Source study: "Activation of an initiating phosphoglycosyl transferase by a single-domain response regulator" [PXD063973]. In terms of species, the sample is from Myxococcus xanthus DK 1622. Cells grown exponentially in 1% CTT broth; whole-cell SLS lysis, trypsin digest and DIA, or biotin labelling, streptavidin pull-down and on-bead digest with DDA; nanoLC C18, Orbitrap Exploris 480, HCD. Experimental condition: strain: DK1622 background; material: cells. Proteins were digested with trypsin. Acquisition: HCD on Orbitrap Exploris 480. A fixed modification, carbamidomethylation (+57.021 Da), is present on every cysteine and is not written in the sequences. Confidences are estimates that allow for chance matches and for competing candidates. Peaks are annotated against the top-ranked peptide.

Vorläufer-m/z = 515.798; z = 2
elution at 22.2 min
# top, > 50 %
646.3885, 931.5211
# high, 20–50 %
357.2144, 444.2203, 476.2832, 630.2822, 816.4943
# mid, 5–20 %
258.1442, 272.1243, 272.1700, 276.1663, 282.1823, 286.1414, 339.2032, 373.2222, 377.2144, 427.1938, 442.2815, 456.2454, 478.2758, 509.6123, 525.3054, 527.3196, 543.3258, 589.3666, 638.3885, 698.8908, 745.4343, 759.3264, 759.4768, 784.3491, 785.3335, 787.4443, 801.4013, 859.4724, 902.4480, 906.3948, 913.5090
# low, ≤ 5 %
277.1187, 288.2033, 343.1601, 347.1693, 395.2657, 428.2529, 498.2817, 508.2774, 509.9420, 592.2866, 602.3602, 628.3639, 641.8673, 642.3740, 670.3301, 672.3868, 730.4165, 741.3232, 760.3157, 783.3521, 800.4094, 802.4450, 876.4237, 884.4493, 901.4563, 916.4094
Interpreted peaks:
m/z 276.17: y2
m/z 377.21: y3
m/z 476.28: y4
m/z 589.37: y5
m/z 646.39: y6
m/z 759.48: y7
m/z 816.49: y8
m/z 931.52: y9
m/z 272.12: b3
m/z 913.51: y9-18
m/z 286.14: internal-N(deam)GL
m/z 343.16: internal-N(deam)GLG
Plausible peptides:
* VN(deam)GLGLVTTR [0.99]
Intensity explained: 48%; Backbone bonds with an ion: 8 of 9; Taxon: Myxococcus xanthus